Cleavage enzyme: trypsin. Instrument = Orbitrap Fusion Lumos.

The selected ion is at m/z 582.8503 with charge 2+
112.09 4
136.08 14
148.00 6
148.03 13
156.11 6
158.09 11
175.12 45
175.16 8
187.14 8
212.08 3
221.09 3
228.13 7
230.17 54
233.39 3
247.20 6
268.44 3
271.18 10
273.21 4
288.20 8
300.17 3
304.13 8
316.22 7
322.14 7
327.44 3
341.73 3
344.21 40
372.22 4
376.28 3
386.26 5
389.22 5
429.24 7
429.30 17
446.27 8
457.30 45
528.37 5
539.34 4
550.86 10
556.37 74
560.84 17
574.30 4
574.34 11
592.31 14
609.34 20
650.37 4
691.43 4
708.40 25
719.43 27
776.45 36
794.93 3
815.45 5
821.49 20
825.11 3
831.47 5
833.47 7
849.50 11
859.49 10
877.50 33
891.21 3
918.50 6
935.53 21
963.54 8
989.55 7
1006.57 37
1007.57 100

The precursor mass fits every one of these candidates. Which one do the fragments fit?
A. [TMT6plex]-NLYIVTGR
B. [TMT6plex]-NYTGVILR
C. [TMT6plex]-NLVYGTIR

Best fit: C
Counting the matched b and y ions gives 5 for A, 5 for B and 12 for C.

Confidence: high, 99%
Labelled peaks: 175.12 is y1; 288.20 is y2; 446.27 is y4; 609.34 is y5; 708.40 is y6; 821.49 is y7; 344.21 is b1; 457.30 is b2; 556.37 is b3; 719.43 is b4; 776.45 is b5; 877.50 is b6; 158.09 is y1-NH3; 271.18 is y2-NH3; 372.22 is y3-NH3; 429.24 is y4-NH3; 592.31 is y5-NH3; 539.34 is b3-NH3; 859.49 is b6-H2O; 316.22 is a1; 429.30 is a2; 528.37 is a3; 691.43 is a4; 849.50 is a6; 574.34 is prec-NH3^2; 221.09 is internal YG; 304.13 is internal YGT-H2O; 322.14 is internal YGT; 112.09 is imm. R-NH3; 136.08 is imm. Y; 230.17 is tag ion